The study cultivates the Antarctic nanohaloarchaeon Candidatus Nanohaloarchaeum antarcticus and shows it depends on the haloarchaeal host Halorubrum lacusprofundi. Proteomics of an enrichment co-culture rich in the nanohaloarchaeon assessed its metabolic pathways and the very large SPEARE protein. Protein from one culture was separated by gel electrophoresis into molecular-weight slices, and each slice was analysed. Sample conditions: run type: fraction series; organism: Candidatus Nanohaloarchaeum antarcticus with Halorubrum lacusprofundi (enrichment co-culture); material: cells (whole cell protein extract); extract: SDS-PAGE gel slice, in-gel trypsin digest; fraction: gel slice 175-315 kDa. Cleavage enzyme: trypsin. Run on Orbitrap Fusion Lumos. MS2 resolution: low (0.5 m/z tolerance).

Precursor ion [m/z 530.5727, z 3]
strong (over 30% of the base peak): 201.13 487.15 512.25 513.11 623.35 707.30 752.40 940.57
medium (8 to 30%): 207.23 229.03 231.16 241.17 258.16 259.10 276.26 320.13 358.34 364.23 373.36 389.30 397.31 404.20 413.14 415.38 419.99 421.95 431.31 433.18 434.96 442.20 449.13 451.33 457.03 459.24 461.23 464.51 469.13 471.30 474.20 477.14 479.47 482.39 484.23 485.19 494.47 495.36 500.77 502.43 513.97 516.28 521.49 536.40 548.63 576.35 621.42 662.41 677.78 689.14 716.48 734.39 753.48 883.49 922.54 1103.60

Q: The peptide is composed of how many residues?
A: The peptide has 13 residues.

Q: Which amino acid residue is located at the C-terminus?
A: That is lysine (K).

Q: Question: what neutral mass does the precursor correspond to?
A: 1588.696 Da, which is the difference m/z − 1.00728 multiplied by 3.

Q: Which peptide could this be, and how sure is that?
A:
* DIEEYGMESFIEK | 99%

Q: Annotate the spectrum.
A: 276.26 y_2 +EK; 389.30 y_3 +I; 536.40 y_4 +F; 623.35 y_5 +S; 752.40 y_6 +E; 883.49 y_7 +M; 442.20 y_7²⁺; 940.57 y_8 +G; 1103.60 y_9 +Y; 229.03 b_2 +DI; 358.34 b_3 +E; 487.15 b_4 +E; 707.30 b_6 +YG; 419.99 b_7²⁺ +M; 484.23 b_8²⁺ +E; 258.16 y_2-H2O; 201.13 a_2; 753.48 y_6 iso1

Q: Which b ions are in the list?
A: b2, b3, b4, b6, b7 and b8.

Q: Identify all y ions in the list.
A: y2, y3, y4, y5, y6, y7, y8 and y9.

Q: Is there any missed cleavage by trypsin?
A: There are none.